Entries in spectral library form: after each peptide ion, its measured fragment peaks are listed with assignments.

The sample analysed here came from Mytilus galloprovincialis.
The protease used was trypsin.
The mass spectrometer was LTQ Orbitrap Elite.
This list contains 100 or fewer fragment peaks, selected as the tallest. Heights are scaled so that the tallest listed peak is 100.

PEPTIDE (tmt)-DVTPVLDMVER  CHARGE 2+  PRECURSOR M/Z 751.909
108.712 8
110.451 9
110.528 8
111.755 9
116.070 16
118.047 13
122.480 10
134.441 9
136.076 46
142.283 10
145.480 9
156.893 11
158.092 10 y1-NH3
169.134 9
175.118 54 y1
188.159 10
194.291 9
197.129 18
203.153 9
207.138 9
214.869 12
218.322 10
223.456 10
230.170 19 whole tag
239.555 10
244.658 13
251.247 74
251.459 11
253.241 51
255.260 40
257.255 63
259.274 95
269.107 10
269.124 21
269.487 10
282.355 12
287.134 15 y2-NH3
319.628 10
326.543 17
340.070 11
345.196 51 b1
350.135 23
352.984 11
354.336 10
359.578 11
386.065 12
386.204 13 y3-NH3
390.041 11
397.002 11
416.270 21 a2
425.239 22 internal PVLD
438.155 12
438.183 12
444.266 23 b2
487.181 11
489.422 12
516.282 13
526.287 16
527.299 16 b3-H2O
527.761 13
530.675 12
534.268 56 y4
534.624 12
535.460 12
543.022 12
545.313 43 b3
548.619 12
642.312 16
722.725 14
741.433 34 b5
776.800 14
857.724 18
925.424 16
958.497 42 y8
969.543 100 b7
1035.833 14
1059.551 24 y9
1060.349 20
1084.254 16
1158.604 32 y10
1231.715 18
1314.429 18
1323.076 17
1341.296 20
1344.675 20
1345.667 39
1346.700 62
1347.691 79
1349.675 22
1361.102 19
1427.510 20
1476.770 20
Confidence in the match: near certain